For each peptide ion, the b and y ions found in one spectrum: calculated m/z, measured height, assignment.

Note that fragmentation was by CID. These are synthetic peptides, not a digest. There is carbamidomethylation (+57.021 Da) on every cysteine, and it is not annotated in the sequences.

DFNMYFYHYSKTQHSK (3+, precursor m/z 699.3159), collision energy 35
> 263.103, 0.060 [b2]
> 371.204, 0.010 [y3]
> 377.146, 0.120 [b3]
> 408.222, 0.020 [y7++]
> 489.754, 0.050 [y8++]
> 508.186, 0.050 [b4]
> 558.283, 0.070 [y9++]
> 600.310, 0.080 [y5]
> 639.815, 0.150 [y10++]
> 641.255, 0.010 [b9++]
> 671.249, 0.160 [b5]
> 684.771, 0.030 [b10++]
> 713.349, 0.360 [y11++]
> 728.405, 0.010 [y6]
> 794.881, 1.000 [y12++]
> 799.343, 0.020 [b12++]
> 815.437, 0.030 [y7]
> 860.401, 0.700 [y13++]
> 917.422, 0.790 [y14++]
> 931.901, 0.030 [b14++]
> 975.417, 0.050 [b15++]
> 978.500, 0.020 [y8]
> 981.381, 0.010 [b7]
> 1118.440, 0.010 [b8]

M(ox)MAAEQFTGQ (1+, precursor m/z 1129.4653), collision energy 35
> 421.157, 0.020 [b4]
> 452.214, 0.030 [y4]
> 550.200, 0.050 [b5]
> 580.273, 0.190 [y5]
> 678.259, 0.230 [b6]
> 709.315, 0.130 [y6]
> 780.352, 0.130 [y7]
> 825.327, 0.530 [b7]
> 851.389, 0.160 [y8]
> 926.375, 0.620 [b8]
> 982.430, 0.020 [y9]
> 983.396, 1.000 [b9]

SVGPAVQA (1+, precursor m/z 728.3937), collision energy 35
> 218.114, 0.020 [y2]
> 317.182, 0.020 [y3]
> 412.219, 0.060 [b5]
> 485.272, 0.270 [y5]
> 511.287, 0.640 [b6]
> 542.293, 1.000 [y6]
> 639.346, 0.390 [b7]

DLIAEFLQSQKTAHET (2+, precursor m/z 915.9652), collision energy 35
> 342.202, 0.090 [b3]
> 386.167, 0.210 [y3]
> 413.239, 0.060 [b4]
> 457.204, 0.080 [y4]
> 515.252, 0.030 [y9++]
> 542.282, 0.110 [b5]
> 558.252, 0.220 [y5]
> 571.794, 0.030 [y10++]
> 637.343, 0.030 [b11++]
> 645.328, 0.080 [y11++]
> 686.347, 0.260 [y6]
> 687.867, 0.090 [b12++]
> 689.350, 0.300 [b6]
> 709.849, 0.110 [y12++]
> 723.385, 0.030 [b13++]
> 745.368, 0.220 [y13++]
> 791.915, 0.820 [b14++]
> 801.910, 0.200 [y14++]
> 802.435, 0.360 [b7]
> 814.405, 0.100 [y7]
> 856.436, 1.000 [b15++]
> 858.452, 0.300 [y15++]
> 901.437, 0.460 [y8]
> 930.493, 0.110 [b8]
> 1017.525, 0.110 [b9]
> 1029.496, 0.250 [y9]
> 1142.580, 0.350 [y10]
> 1145.584, 0.070 [b10]
> 1273.679, 0.050 [b11]
> 1289.648, 0.330 [y11]
> 1374.726, 0.120 [b12]
> 1418.691, 0.130 [y12]
> 1445.763, 0.380 [b13]
> 1489.728, 0.130 [y13]
> 1582.822, 0.030 [b14]

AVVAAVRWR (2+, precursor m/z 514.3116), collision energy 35
> 171.113, 0.298 [b2]
> 175.119, 0.255 [y1]
> 270.181, 0.309 [b3]
> 308.688, 0.032 [y4++]
> 341.218, 0.160 [b4]
> 344.206, 0.160 [y5++]
> 361.198, 0.404 [y2]
> 379.725, 0.298 [y6++]
> 412.255, 0.245 [b5]
> 427.256, 0.223 [b8++]
> 429.259, 1.000 [y7++]
> 478.793, 0.128 [y8++]
> 616.368, 0.181 [y4]
> 667.425, 0.447 [b7]
> 687.405, 0.255 [y5]
> 758.442, 0.362 [y6]
> 853.504, 0.404 [b8]
> 857.510, 0.192 [y7]